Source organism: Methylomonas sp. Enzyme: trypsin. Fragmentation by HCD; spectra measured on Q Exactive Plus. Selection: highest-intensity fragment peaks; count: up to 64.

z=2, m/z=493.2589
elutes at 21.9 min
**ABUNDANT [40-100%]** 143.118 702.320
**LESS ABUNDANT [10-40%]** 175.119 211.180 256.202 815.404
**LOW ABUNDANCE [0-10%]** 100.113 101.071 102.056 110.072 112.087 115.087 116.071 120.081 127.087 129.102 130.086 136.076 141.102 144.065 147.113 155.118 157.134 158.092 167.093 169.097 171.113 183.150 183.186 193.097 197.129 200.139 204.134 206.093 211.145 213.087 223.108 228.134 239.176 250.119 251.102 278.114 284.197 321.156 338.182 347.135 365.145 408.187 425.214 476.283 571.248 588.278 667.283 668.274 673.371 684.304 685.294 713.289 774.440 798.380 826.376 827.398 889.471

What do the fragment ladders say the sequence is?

Given a precursor m/z of 493.2589 and a charge of 2+, the neutral mass equals 984.503 Da.

y ions read from the C-terminal end; the starting point is water plus a proton (19.018):
y1 175.119: +156.101 = R
y2 338.182: +163.063 = Y
y3 425.214: +87.032 = S
y4 588.278: +163.064 = Y
y5 702.320: +114.042 = N
y6 815.404: +113.084 = L/I
Gap from the last y ion to MH+: 170.11 = L/I with the terminal +57.02

Here is the b series, read from the N-terminus and starting from a proton (1.007):
b1 171.113: +170.106 = L/I with the terminal +57.02
b2 284.197: +113.084 = L/I

The spectrum is assigned to (+57.02)-LINYSYR, calculated mass 984.503 Da. Note that the steps do not separate L from I.

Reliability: strong
Peak assignments: 112.087 imm(R-NH3); 136.076 imm(Y); 143.118 a1; 158.092 y1-NH3; 171.113 b1; 175.119 y1; 200.139 internal IN-CO; 223.108 internal YS-CO; 228.134 internal IN; 250.119 internal NY-CO; 251.102 internal YS; 256.202 a2; 278.114 internal NY; 284.197 b2; 321.156 y2-NH3; 338.182 y2; 347.135 internal NYS-H2O; 365.145 internal NYS; 408.187 y3-NH3; 425.214 y3; 571.248 y4-NH3; 588.278 y4; 684.304 y5-H2O; 685.294 y5-NH3; 702.320 y5; 798.380 y6-NH3; 815.404 y6